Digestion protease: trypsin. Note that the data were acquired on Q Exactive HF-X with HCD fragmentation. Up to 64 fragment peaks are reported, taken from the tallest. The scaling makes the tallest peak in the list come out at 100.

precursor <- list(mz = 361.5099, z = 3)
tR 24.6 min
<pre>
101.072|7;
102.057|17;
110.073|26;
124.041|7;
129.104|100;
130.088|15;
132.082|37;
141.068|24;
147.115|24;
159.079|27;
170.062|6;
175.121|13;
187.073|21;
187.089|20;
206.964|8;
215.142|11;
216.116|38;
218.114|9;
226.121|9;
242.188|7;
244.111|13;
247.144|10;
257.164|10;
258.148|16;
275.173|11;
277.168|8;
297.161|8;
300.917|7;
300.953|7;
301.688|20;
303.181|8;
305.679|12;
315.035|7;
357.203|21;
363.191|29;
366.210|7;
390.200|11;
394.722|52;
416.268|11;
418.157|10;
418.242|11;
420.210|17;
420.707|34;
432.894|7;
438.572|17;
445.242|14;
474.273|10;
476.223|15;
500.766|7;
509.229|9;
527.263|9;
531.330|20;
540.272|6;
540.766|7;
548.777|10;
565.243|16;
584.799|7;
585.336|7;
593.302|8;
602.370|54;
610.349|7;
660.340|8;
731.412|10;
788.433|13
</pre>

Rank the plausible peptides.
  GWGGPTHDQK (99%)

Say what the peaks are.
129.104 -> y1-H2O; 216.116 -> a2; 363.191 -> y6^2; 110.073 -> imm H; 147.115 -> y1; 187.089 -> y3-NH3^2; 420.210 -> y8^2; 258.148 -> y2-NH3; 130.088 -> y1-NH3; 244.111 -> b2; 275.173 -> y2; 390.200 -> y3; 257.164 -> y2-H2O; 527.263 -> y4; 101.072 -> imm Q

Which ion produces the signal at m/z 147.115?
m/z 147.115 = y1; the last residue (K), charge 1+.

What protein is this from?
Phosphoketolase family protein (KII88_08430, A0AB35G1H8, Leuconostoc gelidum), residues 295 to 304; number of other genes with the same peptide: 1.

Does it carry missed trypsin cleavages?
Missed sites: 0.

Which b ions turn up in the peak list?
b2.